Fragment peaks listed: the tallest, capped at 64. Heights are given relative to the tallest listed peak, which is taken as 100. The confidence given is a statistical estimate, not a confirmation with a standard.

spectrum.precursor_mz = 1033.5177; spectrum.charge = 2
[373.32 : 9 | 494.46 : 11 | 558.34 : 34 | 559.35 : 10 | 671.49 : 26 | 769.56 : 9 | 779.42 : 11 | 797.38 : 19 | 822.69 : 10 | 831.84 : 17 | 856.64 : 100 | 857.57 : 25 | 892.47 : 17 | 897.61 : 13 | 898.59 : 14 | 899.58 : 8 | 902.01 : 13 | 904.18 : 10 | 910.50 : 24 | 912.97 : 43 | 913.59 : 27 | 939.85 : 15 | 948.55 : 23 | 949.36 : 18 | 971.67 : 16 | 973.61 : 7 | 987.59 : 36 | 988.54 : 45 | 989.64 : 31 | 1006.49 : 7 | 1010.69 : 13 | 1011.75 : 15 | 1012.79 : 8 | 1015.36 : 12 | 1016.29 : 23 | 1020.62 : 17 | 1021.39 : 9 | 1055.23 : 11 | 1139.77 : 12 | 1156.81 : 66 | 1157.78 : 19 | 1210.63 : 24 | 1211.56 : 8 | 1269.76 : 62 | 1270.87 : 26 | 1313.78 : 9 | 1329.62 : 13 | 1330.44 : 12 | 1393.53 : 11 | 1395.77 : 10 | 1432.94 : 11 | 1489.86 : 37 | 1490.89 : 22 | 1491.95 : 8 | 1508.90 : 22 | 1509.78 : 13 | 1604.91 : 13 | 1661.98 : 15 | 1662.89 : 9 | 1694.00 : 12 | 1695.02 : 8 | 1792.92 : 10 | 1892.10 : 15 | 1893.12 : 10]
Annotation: 373.32 [y3], 558.34 [y5], 671.49 [y6], 856.64 [y8], 971.67 [y9], 1156.81 [y11], 1269.76 [y12], 1432.94 [y13], 1489.86 [y14], 1604.91 [y15], 1661.98 [y16], 912.97 [y17++], 948.55 [y18++], 797.38 [b8], 910.50 [b9], 1210.63 [b12], 1395.77 [b14], 1508.90 [b15], 1694.00 [b17], 1792.92 [b18], 1892.10 [b19], 904.18 [y17-H2O++], 779.42 [b8-H2O], 892.47 [b9-H2O], 1020.62 [b10-H2O], 857.57 [y8 M+1], 1157.78 [y11 M+1], 1211.56 [b12 M+1], 1270.87 [y12 M+1], 1490.89 [y14 M+1], 1509.78 [b15 M+1], 1662.89 [y16 M+1], 1695.02 [b17 M+1], 1893.12 [b19 M+1]
Best candidate: GLAYGDGYLQGDGQLGQVVR
P(correct): 99%
Mods: none
Elemental formula: C90H140N26O30
Mass error: -1.0 ppm
Intensity explained: 64%
Bonds covered: 15 of 19
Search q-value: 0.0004
Precursor neutral mass: 2065.021 Da

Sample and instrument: Conditions of this sample: run type: fraction series; organism: Methanosaeta and Candidatus Velamenicoccus archaeovorus (enrichment culture); material: cells; medium: methanogenic medium with limonene as carbon source; fraction: gel slice 10. Proteolysis: trypsin. Peptides were fragmented with CID and the spectra were recorded on LTQ Orbitrap Velos. MS2 resolution: low (0.5 m/z tolerance).